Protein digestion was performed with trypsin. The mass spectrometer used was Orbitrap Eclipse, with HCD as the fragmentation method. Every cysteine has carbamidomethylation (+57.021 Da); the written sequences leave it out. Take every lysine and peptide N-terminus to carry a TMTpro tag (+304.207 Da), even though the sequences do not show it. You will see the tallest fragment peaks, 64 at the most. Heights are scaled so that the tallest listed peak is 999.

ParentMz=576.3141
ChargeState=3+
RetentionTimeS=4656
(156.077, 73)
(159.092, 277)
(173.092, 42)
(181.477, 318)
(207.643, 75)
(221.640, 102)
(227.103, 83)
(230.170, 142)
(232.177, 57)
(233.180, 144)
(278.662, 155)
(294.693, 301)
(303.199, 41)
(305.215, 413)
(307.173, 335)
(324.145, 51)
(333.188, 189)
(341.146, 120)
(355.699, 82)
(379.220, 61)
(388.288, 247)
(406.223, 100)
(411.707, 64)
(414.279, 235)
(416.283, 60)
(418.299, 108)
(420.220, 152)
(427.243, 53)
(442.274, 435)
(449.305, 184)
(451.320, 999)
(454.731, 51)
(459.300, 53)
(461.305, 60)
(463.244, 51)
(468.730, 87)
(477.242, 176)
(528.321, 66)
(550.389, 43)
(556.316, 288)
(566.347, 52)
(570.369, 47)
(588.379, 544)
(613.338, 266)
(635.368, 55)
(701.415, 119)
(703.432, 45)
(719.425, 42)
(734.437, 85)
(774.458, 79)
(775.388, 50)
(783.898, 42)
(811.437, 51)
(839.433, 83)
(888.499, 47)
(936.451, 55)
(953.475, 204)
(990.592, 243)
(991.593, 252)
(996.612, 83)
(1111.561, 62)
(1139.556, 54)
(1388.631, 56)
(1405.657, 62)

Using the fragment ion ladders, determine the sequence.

The precursor ion (m/z 576.3141, charge 3+) has a neutral mass of 1725.920 Da.

The y series goes from the C-terminus, and its starting value is water plus a proton (19.018):
y1 451.320: +432.302 = K(+304.21)
y2 588.379: +137.059 = H
y3 774.458: +186.079 = W
y4 888.499: +114.041 = N
From the final y ion to the whole peptide (MH+): 838.43 = an unresolved gap

b series, reading in from the N-terminus, initial value a proton (1.007):
b1 442.274: +441.267 = H with the terminal +304.21
b2 556.316: +114.042 = N
b3 613.338: +57.022 = G
b5 839.433: +226.095 = a gap that fits E + P (order open)
b6 953.475: +114.042 = N
b7 1139.556: +186.081 = W
The gap from the last b ion to the whole peptide (MH+, less water) is 569.36, which corresponds to a gap that fits H + K(+304.21) (order open)

Sequence with mass gaps: HNG[226.095 Da]NWHK.

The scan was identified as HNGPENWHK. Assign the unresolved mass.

The gap of 226.095 is PE, calculated 226.095.
Peptide mass: 1725.920 Da (calculated).

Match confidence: firm, 99%
Assignments: 451.320 [y1], 588.379 [y2], 294.693 [y2(2+)], 774.458 [y3], 888.499 [y4], 442.274 [b1], 221.640 [b1(2+)], 556.316 [b2], 278.662 [b2(2+)], 613.338 [b3], 307.173 [b3(2+)], 355.699 [b4(2+)], 839.433 [b5], 420.220 [b5(2+)], 953.475 [b6], 477.242 [b6(2+)], 1139.556 [b7], 570.369 [y2-H2O], 379.220 [y3-NH3(2+)], 411.707 [b5-NH3(2+)], 936.451 [b6-NH3], 468.730 [b6-NH3(2+)], 414.279 [a1], 528.321 [a2], 811.437 [a5], 1111.561 [a7], 227.103 [internal-PE], 324.145 [internal-WH], 341.146 [internal-PEN], 159.092 [Imm-W], 305.215 [cleaved tag]